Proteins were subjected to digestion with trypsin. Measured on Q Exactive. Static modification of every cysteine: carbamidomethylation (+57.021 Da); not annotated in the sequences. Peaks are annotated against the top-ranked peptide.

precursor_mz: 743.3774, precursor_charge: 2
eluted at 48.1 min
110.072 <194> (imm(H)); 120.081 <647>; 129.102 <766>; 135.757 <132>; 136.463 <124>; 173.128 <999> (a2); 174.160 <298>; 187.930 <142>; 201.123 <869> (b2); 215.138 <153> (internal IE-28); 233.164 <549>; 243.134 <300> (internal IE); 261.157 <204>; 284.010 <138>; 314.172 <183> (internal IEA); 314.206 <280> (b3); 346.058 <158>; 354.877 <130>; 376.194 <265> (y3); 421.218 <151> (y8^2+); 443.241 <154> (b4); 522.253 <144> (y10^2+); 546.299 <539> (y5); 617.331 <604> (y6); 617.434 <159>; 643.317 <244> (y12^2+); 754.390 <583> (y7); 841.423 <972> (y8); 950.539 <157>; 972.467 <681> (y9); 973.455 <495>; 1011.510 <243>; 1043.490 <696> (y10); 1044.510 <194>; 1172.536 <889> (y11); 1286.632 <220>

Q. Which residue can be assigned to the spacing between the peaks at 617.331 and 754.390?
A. The two peaks differ by 137.059; this matches histidine (H), residue mass 137.059.

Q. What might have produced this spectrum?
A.
1) SLIEAMSHAGISNR | high

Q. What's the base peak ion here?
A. The peak at m/z 173.128 belongs to a2, i.e. the first 2 residues (SL), charge 1+, minus CO.

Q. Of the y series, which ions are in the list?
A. y3, y5, y6, y7, y8, y9, y10, y11 and y12.